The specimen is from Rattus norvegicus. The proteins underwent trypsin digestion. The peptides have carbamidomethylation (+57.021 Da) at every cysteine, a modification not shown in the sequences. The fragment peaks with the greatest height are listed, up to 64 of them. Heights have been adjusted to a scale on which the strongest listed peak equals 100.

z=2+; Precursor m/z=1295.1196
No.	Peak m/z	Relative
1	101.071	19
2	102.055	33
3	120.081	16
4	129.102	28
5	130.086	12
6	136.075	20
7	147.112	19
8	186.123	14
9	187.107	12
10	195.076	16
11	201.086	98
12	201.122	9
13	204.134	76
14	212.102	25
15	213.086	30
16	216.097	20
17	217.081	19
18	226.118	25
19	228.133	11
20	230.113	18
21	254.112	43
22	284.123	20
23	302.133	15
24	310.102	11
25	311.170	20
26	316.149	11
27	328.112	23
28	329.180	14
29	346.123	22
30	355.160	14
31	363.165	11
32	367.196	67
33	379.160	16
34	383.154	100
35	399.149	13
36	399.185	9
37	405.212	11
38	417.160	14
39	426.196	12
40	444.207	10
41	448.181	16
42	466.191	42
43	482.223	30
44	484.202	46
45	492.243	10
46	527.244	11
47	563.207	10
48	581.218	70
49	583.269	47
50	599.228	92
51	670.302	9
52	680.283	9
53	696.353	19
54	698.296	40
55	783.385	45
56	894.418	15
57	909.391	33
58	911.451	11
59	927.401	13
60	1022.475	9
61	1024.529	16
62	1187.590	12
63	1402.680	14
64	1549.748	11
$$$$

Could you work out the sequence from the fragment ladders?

Precursor neutral mass is 2588.225 Da (m/z 1295.1196, charge state 2+).

With water plus a proton (19.018) as the starting point, the y ladder from the C-terminus reads:
y1 147.112: +128.094 = K
y2 204.134: +57.022 = G
y3 367.196: +163.062 = Y
y4 482.223: +115.027 = D
y5 583.269: +101.046 = T
y6 696.353: +113.084 = L/I
y7 783.385: +87.032 = S
y8 911.451: +128.066 = Q
y9 1024.529: +113.078 = L/I
y10 1187.590: +163.061 = Y
y12 1402.680: +215.090 = a gap (could be N + T, or Q + S, in either order)
y13 1549.748: +147.068 = F
End of the y ladder to MH+: 1039.48 = an unresolved gap

b fragments, read from the N-terminus, starting with one proton (1.007):
b? 254.112: +253.105 = an unresolved gap
b? 383.154: +129.042 = E
b? 484.202: +101.048 = T
b? 599.228: +115.026 = D
b? 698.296: +99.068 = V
b? 927.401: +229.105 = a gap (could be Q + T, in either order)

Joining the ladders at b 927.401 and y 1549.748: 113.09 = L/I

Sequence with mass gaps: (253.105 Da)ETDV(229.105 Da)LF(215.090 Da)YLQSLTDYGK. Any L could be I.

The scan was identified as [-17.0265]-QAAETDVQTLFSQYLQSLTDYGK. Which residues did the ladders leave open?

253.105 = [-17.0265]-QAA (calculated 253.106)
229.105 = QT (calculated 229.106)
215.090 = SQ (calculated 215.091)
Calculated mass 2588.228 Da; observed 2588.225 Da.

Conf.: very high, 99%
Interpreted peaks:
- 147.112: y1+
- 204.134: y2+
- 367.196: y3+
- 482.223: y4+
- 583.269: y5+
- 696.353: y6+
- 783.385: y7+
- 911.451: y8+
- 1024.529: y9+
- 1187.590: y10+
- 1402.680: y12+
- 1549.748: y13+
- 254.112: b3+
- 383.154: b4+
- 484.202: b5+
- 599.228: b6+
- 698.296: b7+
- 927.401: b9+
- 129.102: y1-H2O+
- 130.086: y1-NH3+
- 186.123: y2-H2O+
- 187.107: y2-NH3+
- 894.418: y8-NH3+
- 466.191: b5-H2O+
- 581.218: b6-H2O+
- 680.283: b7-H2O+
- 909.391: b9-H2O+
- 1022.475: b10-H2O+
- 226.118: a3+
- 355.160: a4+
- 670.302: a7+
- 201.086: internal AE
- 201.122: internal SL
- 212.102: internal QT-H2O
- 216.097: internal SQ
- 217.081: internal TD
- 228.133: internal VQ
- 230.113: internal QT
- 284.123: internal AET-H2O
- 302.133: internal AET
- 311.170: internal VQT-H2O
- 316.149: internal TDV
- 328.112: internal ETD-H2O
- 329.180: internal VQT
- 346.123: internal ETD
- 363.165: internal FSQ
- 379.160: internal SQY
- 405.212: internal QYL
- 417.160: internal AETD
- 444.207: internal TDVQ
- 492.243: internal SQYL
- 101.071: imm Q
- 102.055: imm E
- 120.081: imm F
- 136.075: imm Y